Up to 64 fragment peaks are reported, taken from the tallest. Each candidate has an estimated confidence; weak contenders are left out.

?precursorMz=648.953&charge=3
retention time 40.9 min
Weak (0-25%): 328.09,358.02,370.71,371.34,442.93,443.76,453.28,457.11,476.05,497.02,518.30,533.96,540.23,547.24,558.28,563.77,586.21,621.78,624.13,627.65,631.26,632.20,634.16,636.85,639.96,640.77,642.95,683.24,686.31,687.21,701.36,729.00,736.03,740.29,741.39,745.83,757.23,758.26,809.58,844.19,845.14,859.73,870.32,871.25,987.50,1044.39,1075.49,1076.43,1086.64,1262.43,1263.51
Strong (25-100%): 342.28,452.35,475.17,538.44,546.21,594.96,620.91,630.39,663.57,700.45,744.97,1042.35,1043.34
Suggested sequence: C[Pyro-carbamidomethyl]LAEYHLGDYGHAWNR
Reliability: moderate
Other contenders: none
Measured neutral mass: 1943.837 Da
Peak identities:
m/z 328.09: b3
m/z 342.28: y5^2+
m/z 370.71: y6^2+
m/z 452.35: y7^2+
m/z 457.11: b4
m/z 475.17: y3
m/z 476.05: y3 iso1
m/z 497.02: y12^3+
m/z 538.44: y9^2+
m/z 540.23: y13^3+
m/z 546.21: y4
m/z 547.24: y4 iso1
m/z 563.77: y14^3+
m/z 594.96: y10^2+
m/z 642.95: p-18^3+
m/z 663.57: y11^2+
m/z 683.24: y5
m/z 700.45: b12^2+
m/z 736.03: b13^2+ or y12-18^2+
m/z 740.29: y6
m/z 744.97: y12^2+
m/z 757.23: b6
m/z 758.26: b6 iso1
m/z 809.58: y13^2+
m/z 845.14: y14^2+
m/z 870.32: b7
m/z 871.25: b7 iso1
m/z 1042.35: b9
m/z 1043.34: b9 iso1
m/z 1075.49: y9
m/z 1076.43: y9 iso1
m/z 1262.43: b11
m/z 1263.51: b11 iso1

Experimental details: Instrument: Orbitrap Fusion ETD, CID. Low-resolution MS/MS; allow 0.5 m/z on fragment masses. These are synthetic peptides, not a digest.